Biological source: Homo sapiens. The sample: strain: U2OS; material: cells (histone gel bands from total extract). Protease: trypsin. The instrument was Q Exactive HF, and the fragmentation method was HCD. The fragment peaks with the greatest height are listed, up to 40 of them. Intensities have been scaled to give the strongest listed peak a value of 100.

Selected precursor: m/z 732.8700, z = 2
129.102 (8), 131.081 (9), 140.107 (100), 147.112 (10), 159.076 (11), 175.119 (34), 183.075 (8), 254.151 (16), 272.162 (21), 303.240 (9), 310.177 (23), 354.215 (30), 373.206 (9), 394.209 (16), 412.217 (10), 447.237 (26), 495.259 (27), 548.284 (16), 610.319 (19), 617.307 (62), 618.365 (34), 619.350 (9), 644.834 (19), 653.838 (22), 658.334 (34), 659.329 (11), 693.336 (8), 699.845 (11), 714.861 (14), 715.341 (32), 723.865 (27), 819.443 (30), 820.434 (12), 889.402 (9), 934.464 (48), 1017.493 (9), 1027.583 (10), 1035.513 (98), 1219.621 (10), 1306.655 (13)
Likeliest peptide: GTSK[Propionyl]TDSK[Propionyl]THYK (90%)
Calculated monoisotopic mass: 1463.7256 Da
Precursor mass error: -0.1 ppm
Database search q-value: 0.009
From protein: Serine/arginine-rich splicing factor 10 (SRSF10, O75494)
Location: 207-218
Protein's organism: Homo sapiens
Measured neutral mass: 1463.725 Da
Fragment annotation:
  129.102 y1-H2O
  131.081 a2
  147.112 y1
  159.076 b2
  254.151 int(SK[Propionyl]-H2O)
  272.162 int(SK[Propionyl])
  310.177 y2
  373.206 int(TSK[Propionyl])
  412.217 b4-H2O
  447.237 y3
  548.284 y4
  610.319 y9 2+
  644.834 y10-H2O 2+
  653.838 y10 2+
  723.865 parent-H2O 2+
  819.443 y6
  934.464 y7
  1017.493 y8-H2O
  1035.513 y8
  1219.621 y9
  1306.655 y10